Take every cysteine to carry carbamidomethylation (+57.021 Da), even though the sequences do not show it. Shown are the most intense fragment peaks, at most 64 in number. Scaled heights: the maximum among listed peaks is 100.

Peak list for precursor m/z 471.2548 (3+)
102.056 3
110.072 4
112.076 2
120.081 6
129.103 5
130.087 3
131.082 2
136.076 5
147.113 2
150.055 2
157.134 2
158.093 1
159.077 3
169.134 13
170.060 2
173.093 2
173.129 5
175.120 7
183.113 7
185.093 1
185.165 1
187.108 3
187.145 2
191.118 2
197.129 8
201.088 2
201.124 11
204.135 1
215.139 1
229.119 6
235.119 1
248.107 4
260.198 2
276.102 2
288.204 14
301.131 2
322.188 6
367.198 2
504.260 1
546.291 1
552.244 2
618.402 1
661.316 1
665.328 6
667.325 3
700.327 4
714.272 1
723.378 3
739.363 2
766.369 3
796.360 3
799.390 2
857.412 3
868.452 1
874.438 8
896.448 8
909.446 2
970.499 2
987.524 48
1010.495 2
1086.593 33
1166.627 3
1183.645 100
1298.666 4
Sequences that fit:
1. LDPVIGRDEEIR (confidence 99%)
Elemental formula: C60H102N18O21 | Calculated monoisotopic mass: 1410.7467 Da | Error: -2.9 ppm | Cleavages seen: 9 of 11 | Residues the ladder does not order: G6-R7
Identified fragments: 102.056 -> imm E; 158.093 -> y1-17; 169.134 -> int(PV-28); 175.120 -> y1; 197.129 -> int(PV); 201.124 -> a2; 229.119 -> b2; 288.204 -> y2; 546.291 -> y4; 661.316 -> y5; 857.412 -> y7-17; 874.438 -> y7; 970.499 -> y8-17; 987.524 -> y8; 1086.593 -> y9; 1166.627 -> y10-17; 1183.645 -> y10; 1298.666 -> y11

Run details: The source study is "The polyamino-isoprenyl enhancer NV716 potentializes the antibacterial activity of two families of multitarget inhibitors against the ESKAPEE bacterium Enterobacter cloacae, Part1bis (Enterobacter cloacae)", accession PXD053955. Sample organism: Enterobacter cloacae. Conditions of this sample: strain: ATCC 23355; material: cell lysate; extract: streptavidin enrichment of click-labelled proteins. enzyme=trypsin. These spectra were measured on Q Exactive Plus. Fragment peaks have been charge-reduced to 1+ wherever their charge could be determined.